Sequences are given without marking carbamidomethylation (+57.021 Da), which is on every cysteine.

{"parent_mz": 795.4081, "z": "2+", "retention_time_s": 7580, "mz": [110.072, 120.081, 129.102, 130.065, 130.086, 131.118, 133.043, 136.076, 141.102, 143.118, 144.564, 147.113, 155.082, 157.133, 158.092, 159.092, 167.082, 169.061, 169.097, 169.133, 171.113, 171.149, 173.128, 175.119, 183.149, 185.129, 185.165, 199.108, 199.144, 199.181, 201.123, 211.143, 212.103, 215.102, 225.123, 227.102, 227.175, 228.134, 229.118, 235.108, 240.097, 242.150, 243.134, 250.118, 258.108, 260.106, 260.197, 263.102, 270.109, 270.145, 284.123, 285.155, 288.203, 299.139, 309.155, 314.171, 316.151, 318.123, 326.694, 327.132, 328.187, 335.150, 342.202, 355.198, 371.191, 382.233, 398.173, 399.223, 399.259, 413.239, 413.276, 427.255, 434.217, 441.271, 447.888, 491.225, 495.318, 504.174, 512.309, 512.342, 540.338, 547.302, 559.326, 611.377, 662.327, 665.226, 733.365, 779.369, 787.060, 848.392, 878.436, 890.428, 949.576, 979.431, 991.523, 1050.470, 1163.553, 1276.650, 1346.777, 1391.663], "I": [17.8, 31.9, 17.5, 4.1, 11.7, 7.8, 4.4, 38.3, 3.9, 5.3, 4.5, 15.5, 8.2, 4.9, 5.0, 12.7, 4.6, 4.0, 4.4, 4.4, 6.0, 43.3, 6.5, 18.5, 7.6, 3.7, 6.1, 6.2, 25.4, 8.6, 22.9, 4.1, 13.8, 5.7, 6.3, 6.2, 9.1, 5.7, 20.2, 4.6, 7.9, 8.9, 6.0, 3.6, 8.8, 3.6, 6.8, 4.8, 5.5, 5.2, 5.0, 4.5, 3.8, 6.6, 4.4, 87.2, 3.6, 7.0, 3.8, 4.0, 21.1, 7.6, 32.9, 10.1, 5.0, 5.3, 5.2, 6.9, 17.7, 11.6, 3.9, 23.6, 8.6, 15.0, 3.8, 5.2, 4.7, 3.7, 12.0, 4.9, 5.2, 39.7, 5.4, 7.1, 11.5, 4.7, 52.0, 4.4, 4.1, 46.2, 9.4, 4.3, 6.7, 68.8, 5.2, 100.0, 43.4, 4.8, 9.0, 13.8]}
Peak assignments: 175.12 y1 | 335.15 y2 | 434.22 y3 | 547.30 y4 | 662.33 y5 | 733.37 y6 | 848.39 y7 | 979.43 y8 | 1050.47 y9 | 1163.55 y10 | 1391.66 y12 | 199.14 b2 | 314.17 b3 | 427.26 b4 | 540.34 b5 | 611.38 b6 | 158.09 y1-NH3 | 318.12 y2-NH3 | 171.15 a2 | 399.26 a4 | 512.34 a5 | 157.13 int LA-CO | 185.13 int LA | 199.18 int LL-CO | 201.12 int DL-CO | 215.10 int VD | 227.18 int LL | 229.12 int DL | 260.11 int VC | 328.19 int VDL | 342.20 int DLL | 399.22 int ADIV | 413.24 int DLLA | 441.27 int VDLL | 133.04 immonium C(cam)
Putative peptide: VVDLLAMDADIVCR
ID confidence: 99%
Formula: C67H116N18O22S2; Theoretical neutral mass: 1588.7953 Da; Explained intensity: 63%; From protein: Adenylosuccinate synthetase (adssl, A0A8C4I7Z0); Protein positions: 63-76; Taxon: Dicentrarchus labrax; Measured neutral mass: 1588.802 Da; Stretches of unproven order: none

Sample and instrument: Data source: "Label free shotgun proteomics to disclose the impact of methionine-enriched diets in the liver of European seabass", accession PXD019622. Derived from Dicentrarchus labrax. The sample: material: liver; time: 85 days of feeding. Proteins were cut into peptides with trypsin. Acquisition instrument: Q Exactive.